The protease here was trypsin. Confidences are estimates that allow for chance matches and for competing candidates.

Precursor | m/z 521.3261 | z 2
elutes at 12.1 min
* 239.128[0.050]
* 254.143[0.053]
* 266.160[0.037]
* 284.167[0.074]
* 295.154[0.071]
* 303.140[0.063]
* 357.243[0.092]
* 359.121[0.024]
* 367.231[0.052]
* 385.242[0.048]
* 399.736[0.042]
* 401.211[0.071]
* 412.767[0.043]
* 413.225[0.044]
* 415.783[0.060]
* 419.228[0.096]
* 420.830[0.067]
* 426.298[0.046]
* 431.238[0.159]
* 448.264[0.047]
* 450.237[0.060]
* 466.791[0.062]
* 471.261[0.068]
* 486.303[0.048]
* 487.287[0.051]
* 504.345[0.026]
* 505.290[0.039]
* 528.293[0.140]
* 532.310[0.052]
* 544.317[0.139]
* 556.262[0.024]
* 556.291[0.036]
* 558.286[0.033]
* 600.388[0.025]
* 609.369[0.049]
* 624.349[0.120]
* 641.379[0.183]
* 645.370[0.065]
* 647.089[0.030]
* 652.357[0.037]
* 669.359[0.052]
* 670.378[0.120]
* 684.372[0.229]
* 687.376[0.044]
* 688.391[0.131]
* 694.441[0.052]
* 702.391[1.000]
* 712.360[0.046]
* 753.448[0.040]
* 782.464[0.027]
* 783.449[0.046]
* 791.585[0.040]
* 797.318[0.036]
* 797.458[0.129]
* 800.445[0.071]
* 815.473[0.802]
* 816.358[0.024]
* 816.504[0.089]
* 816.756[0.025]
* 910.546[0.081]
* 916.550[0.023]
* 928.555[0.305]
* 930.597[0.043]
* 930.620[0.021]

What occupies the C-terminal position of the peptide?
The residue is lysine (K).

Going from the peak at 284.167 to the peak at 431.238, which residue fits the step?
The interval measures 147.071 and matches phenylalanine (F), residue mass 147.068.

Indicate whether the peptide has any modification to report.
No modifications to list.

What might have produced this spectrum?
ILIGTIFHK
Confidence in the match: 99%

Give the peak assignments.
284.167 y2; 431.238 y3; 544.317 y4; 645.370 y5; 702.391 y6; 815.473 y7; 928.555 y8; 448.264 b8 2+; 266.160 y2-H2O; 413.225 y3-H2O; 684.372 y6-H2O; 797.458 y7-H2O; 910.546 y8-H2O; 385.242 int(LIGT); 419.228 int(GTIF)

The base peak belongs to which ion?
The identity of the m/z 702.391 peak is y6: the last 6 residues (GTIFHK), charge 1+.

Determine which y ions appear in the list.
y2, y3, y4, y5, y6, y7 and y8.

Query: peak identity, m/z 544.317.
The m/z 544.317 peak is y4, meaning the last 4 residues (IFHK), charge 1+.

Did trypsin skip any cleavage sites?
Zero missed sites.